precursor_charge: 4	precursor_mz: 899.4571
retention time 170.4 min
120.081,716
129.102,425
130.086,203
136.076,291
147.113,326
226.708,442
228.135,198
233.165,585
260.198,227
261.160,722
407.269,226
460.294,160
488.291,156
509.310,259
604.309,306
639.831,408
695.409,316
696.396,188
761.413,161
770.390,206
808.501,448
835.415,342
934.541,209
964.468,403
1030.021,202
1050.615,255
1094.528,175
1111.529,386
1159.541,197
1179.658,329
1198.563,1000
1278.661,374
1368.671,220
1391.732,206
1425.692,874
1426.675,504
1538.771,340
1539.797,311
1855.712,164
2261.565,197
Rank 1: LKHVVLDEVDQM[Oxidation]LDM[Oxidation]GFADQVEEILSVAYKK
Match probability: 0.90
Modified residues: oxidation on M12 and oxidation on M15
Formula: C159H256N38O52S2
Calculated monoisotopic mass: 3593.7997 Da
Mass error: -0.1 ppm
Explained intensity: 30%
Organism: Homo sapiens
Precursor neutral mass: 3593.799 Da
Ion assignments: 147.113 (y1); 509.310 (y4); 695.409 (y6); 808.501 (y7); 1050.615 (y9); 1179.658 (y10); 761.413 (y13 2+); 1030.021 (y18 2+); 934.541 (b8); 129.102 (y1-H2O); 130.086 (y1-NH3); 120.081 (Imm-F); 136.076 (Imm-Y)

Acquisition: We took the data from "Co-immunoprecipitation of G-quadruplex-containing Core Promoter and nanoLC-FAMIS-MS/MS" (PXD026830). The analysed material came from Homo sapiens. The proteins were cleaved with trypsin. Instrument: Orbitrap Exploris 480 (fragmentation by HCD).